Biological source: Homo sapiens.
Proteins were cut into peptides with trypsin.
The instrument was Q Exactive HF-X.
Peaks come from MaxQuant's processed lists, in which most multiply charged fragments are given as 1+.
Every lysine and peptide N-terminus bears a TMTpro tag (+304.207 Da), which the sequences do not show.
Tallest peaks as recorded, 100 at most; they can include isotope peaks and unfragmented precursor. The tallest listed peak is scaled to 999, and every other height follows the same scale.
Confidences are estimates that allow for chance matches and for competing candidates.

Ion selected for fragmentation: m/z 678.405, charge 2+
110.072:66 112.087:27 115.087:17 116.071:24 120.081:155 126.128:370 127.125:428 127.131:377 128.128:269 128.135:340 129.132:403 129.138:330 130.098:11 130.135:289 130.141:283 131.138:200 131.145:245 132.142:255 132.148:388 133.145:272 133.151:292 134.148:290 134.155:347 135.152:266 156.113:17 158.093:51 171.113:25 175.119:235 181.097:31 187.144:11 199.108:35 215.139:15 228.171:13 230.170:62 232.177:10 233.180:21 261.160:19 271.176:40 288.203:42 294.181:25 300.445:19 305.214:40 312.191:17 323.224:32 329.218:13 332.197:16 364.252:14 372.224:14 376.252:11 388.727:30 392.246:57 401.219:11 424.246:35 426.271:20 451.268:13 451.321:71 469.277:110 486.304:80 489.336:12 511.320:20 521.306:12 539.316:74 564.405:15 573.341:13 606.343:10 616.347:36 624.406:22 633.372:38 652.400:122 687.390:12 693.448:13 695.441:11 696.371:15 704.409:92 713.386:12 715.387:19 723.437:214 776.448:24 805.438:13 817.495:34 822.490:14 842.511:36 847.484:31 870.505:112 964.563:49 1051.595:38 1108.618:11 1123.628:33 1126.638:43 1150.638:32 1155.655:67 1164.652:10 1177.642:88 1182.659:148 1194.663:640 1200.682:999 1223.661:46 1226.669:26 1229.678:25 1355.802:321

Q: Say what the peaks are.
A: y1 +R at 175.119, y2 +L at 288.203, y4 +PT at 486.304, y5 +F at 633.372, y6 +A at 704.409, y7 +L at 817.495, y8 +F at 964.563, b1 +S at 392.246, b2 +F at 539.316, b3 +L at 652.400, b4 +A at 723.437, b5 +F at 870.505, y1-NH3 at 158.093, y2-NH3 at 271.176, y3-NH3 at 372.224, y4-NH3 at 469.277, y5-NH3 at 616.347, y6-NH3 at 687.390, b2-H2O at 521.306, a1 at 364.252, a2 at 511.320, a3 at 624.406, a4 at 695.441, a5 at 842.511, parent at 1355.802, int(PTL-H2O) at 294.181, int(PTL) at 312.191, int(FLA) at 332.197, imm(R-NH3) at 112.087, imm(F) at 120.081, tag ion at 305.214, reporter at 126.128, reporter at 127.125, reporter at 127.131, reporter at 128.128, reporter at 128.135, reporter at 129.132, reporter at 129.138, reporter at 130.135, reporter at 130.141, reporter at 131.138, reporter at 131.145, reporter at 132.142, reporter at 132.148, reporter at 133.145, reporter at 133.151, reporter at 134.148, reporter at 134.155, reporter at 135.152

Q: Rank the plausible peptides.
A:
1) SFLAFPTLR 99%

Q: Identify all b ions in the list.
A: b1, b2, b3, b4 and b5.